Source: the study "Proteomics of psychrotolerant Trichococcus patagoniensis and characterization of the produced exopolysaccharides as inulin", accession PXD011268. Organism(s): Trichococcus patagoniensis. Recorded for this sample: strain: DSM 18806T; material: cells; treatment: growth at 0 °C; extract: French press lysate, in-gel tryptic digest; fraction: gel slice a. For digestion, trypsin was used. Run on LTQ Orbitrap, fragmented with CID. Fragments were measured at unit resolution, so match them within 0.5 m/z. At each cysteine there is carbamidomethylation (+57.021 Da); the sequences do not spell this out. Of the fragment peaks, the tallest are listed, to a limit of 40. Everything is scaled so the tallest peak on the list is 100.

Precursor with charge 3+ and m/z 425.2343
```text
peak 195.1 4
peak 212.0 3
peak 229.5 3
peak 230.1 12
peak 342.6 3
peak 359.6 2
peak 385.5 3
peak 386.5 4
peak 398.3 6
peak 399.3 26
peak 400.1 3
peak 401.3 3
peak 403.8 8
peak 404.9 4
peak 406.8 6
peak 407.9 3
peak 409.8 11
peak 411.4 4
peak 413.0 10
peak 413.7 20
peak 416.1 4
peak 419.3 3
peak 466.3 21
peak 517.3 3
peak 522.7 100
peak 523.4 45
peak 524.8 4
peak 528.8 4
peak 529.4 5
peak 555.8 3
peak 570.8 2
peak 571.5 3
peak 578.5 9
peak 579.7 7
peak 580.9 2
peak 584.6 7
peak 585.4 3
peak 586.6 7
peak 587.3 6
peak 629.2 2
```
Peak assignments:
m/z 409.8: y7(2+)
m/z 466.3: y8(2+)
m/z 522.7: y9(2+)
m/z 230.1: b2
ID: TQLITGNKNER
Match probability: 98%
Alternative assignments: -
Chemical formula: C52H92N18O19
Calculated monoisotopic mass: 1272.6786 Da
Precursor error: +1.9 ppm